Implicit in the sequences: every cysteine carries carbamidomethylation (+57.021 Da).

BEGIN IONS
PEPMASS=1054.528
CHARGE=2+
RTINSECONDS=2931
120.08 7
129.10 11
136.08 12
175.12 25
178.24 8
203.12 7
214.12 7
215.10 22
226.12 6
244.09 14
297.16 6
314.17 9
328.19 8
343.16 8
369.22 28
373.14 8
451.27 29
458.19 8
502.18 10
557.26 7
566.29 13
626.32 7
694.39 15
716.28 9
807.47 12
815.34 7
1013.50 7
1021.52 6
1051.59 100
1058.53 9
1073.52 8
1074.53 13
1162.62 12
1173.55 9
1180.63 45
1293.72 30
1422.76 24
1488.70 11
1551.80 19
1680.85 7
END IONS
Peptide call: VDVNEEEIEPFLKDIYR, very strong, 99%
PTMs: none
Chemical formula: C95H146N22O32
Calculated monoisotopic mass: 2107.0474 Da
Explained intensity: 74%
Residues the ladder does not order: V1-D2, P10-F11, I15-Y16
Fragment assignments: y8 (1051.59); y9 (1180.63); y10 (1293.72); y3 (451.27); y1 (175.12); y11 (1422.76); b2 (215.10); y12 (1551.80); y5 (694.39); internal NE (244.09); y4 (566.29); Y immonium (136.08); y6 (807.47); y9-H2O (1162.62); internal NEEE (502.18); b3 (314.17); internal VNE (343.16); internal DVNE (458.19); internal NEE (373.14); internal VN (214.12); b7 (815.34); F immonium (120.08); y13 (1680.85); b5 (557.26)

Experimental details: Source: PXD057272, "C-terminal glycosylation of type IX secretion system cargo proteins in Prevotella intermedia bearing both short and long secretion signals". Taxonomy: Prevotella intermedia ATCC 25611 = DSM 20706. Enzyme: trypsin. The peptides were measured on Orbitrap Fusion Lumos.